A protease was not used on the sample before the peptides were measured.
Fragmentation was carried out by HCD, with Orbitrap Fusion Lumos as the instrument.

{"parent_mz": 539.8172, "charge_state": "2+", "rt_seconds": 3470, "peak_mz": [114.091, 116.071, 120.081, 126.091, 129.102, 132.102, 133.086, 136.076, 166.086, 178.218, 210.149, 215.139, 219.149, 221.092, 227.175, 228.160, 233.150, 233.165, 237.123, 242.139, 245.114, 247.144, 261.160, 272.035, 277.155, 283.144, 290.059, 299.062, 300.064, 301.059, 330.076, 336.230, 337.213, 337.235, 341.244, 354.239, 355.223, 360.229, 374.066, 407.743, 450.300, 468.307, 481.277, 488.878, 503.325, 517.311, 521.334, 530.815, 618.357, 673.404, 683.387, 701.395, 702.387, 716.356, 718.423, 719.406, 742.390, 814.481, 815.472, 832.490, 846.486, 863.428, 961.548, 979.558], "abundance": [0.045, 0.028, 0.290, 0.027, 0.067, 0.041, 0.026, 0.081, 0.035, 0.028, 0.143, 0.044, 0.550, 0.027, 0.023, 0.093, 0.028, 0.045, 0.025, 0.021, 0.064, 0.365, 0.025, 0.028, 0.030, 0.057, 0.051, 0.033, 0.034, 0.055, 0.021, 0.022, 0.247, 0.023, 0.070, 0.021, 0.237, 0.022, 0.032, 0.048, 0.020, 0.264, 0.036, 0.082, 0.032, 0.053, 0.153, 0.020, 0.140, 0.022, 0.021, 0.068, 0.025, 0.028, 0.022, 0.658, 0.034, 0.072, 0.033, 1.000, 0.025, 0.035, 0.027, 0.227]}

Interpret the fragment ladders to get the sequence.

The uncharged mass of the precursor at m/z 539.8172 (2+) is 1077.620 Da.

y series, read from the C-terminus, beginning at water plus a proton (19.018):
y1 132.102: +113.084 = L/I
y2 233.150: +101.048 = T
y4 517.311: +284.161 = a gap (could be Q + R, in either order)
y5 618.357: +101.046 = T
y6 719.406: +101.049 = T
y7 832.490: +113.084 = L/I
y8 979.558: +147.068 = F
Spacing between the final y ion and MH+: 99.07 = V

b series | from N-terminus | start H+ (1.007):
b2 247.144: +246.137 = a gap (could be F + V, in either order)
b3 360.229: +113.085 = L/I
b 718.423: +358.194 = a stretch that the mass alone does not identify
b 846.486: +128.063 = Q
Last b ion to whole peptide (MH+, less water): 214.13 = a gap (could be L/I + T, in either order)

From b 718.423, y 517.311 and the neutral mass: 156.10 = R

The matched peptide is VFLTTRQTL, calculated mass 1077.618 Da. These steps cannot tell L from I.

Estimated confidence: 0.99
Peak assignments: {"114.09": "y1-H2O", "120.08": "F immonium", "132.10": "y1", "215.14": "y2-H2O", "219.15": "a2", "233.15": "y2", "233.17": "FL-CO internal", "247.14": "b2", "261.16": "FL internal", "360.23": "b3", "407.74": "y7-H2O++", "481.28": "y8-H2O++", "517.31": "y4", "530.82": "prec-H2O++", "618.36": "y5", "701.40": "b6-NH3", "718.42": "b6", "719.41": "y6", "814.48": "y7-H2O", "832.49": "y7", "846.49": "b7", "961.55": "y8-H2O", "979.56": "y8"}